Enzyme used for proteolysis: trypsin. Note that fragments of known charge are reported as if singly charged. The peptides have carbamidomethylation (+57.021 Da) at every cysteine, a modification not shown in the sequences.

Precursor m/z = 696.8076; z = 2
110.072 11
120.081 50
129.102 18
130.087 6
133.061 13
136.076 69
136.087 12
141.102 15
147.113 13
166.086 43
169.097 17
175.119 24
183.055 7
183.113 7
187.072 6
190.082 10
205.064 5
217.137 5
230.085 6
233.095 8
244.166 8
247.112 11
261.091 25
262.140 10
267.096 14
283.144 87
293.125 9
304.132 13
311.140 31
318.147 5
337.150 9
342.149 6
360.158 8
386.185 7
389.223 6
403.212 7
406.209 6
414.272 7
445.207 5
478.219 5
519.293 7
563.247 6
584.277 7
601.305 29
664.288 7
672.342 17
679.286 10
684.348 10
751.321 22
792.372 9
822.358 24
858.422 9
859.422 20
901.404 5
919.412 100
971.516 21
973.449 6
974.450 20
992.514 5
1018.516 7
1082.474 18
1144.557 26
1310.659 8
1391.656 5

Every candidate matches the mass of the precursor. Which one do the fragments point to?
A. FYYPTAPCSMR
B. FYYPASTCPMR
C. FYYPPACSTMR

Selected: B, FYYPASTCPMR. A count of matched b and y ions gives 5 for A, 9 for B and 5 for C.

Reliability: 99%
Labelled peaks: 175.119 (y1), 403.212 (y3), 563.247 (y4), 664.288 (y5), 751.321 (y6), 822.358 (y7), 919.412 (y8), 1082.474 (y9), 311.140 (b2), 386.185 (y3-NH3), 901.404 (y8-H2O), 293.125 (b2-H2O), 283.144 (a2), 141.102 (internal PA-CO), 169.097 (internal PA), 120.081 (F immonium), 136.076 (Y immonium)